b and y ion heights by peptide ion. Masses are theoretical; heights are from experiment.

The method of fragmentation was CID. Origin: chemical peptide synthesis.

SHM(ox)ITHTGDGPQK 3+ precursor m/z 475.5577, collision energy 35
147.113 3 y1
225.098 40 b2
293.636 1 b5 2+
351.674 5 y7 2+
362.166 14 b6 2+
372.224 9 y3
412.690 12 b7 2+
420.204 6 y8 2+
429.246 36 y4
441.200 23 b8 2+
485.218 3 b4
498.714 30 b9 2+
527.225 19 b10 2+
544.273 5 y5
575.751 8 b11 2+
586.265 5 b5
601.294 100 y6
639.780 26 b12 2+
669.317 1 y12 2+
702.342 24 y7
723.324 2 b6
839.401 2 y8

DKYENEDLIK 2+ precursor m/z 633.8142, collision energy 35
244.129 10 b2
260.197 3 y2
373.281 19 y3
390.164 3 b6 2+
407.193 17 b3
430.722 3 y7 2+
488.308 14 y4
504.219 3 b8 2+
512.253 2 y8 2+
536.235 11 b4
560.761 7 b9 2+
576.301 69 y9 2+
617.350 22 y5
650.278 1 b5
731.393 27 y6
779.321 5 b6
860.436 48 y7
894.348 17 b7
1007.432 9 b8
1023.499 100 y8
1120.516 17 b9

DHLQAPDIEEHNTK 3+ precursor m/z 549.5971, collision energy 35
248.160 3 y2
250.135 4 y4 2+
253.093 42 b2
314.656 5 y5 2+
362.203 10 y3
366.177 23 b3
379.177 5 y6 2+
389.180 1 b7 2+
435.719 73 y7 2+
445.722 5 b8 2+
493.233 3 y8 2+
494.236 15 b4
499.262 18 y4
510.243 5 b9 2+
541.759 29 y9 2+
565.273 31 b5
574.765 5 b10 2+
577.278 35 y10 2+
628.305 26 y5
641.307 24 y11 2+
643.294 5 b11 2+
662.326 5 b6
697.849 100 y12 2+
700.315 3 b12 2+
750.839 8 b13 2+
757.348 31 y6
766.379 1 y13 2+
777.353 46 b7
870.432 8 y7
890.437 9 b8
985.458 4 y8
1019.479 4 b9
1082.511 11 y9
1148.522 1 b10
1153.548 4 y10

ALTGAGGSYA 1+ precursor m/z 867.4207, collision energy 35
340.150 3 y3
397.172 3 y4
414.235 11 b5
454.193 11 y5
471.256 8 b6
525.230 8 y6
528.278 16 b7
582.252 30 y7
615.310 51 b8
683.299 70 y8
778.373 100 b9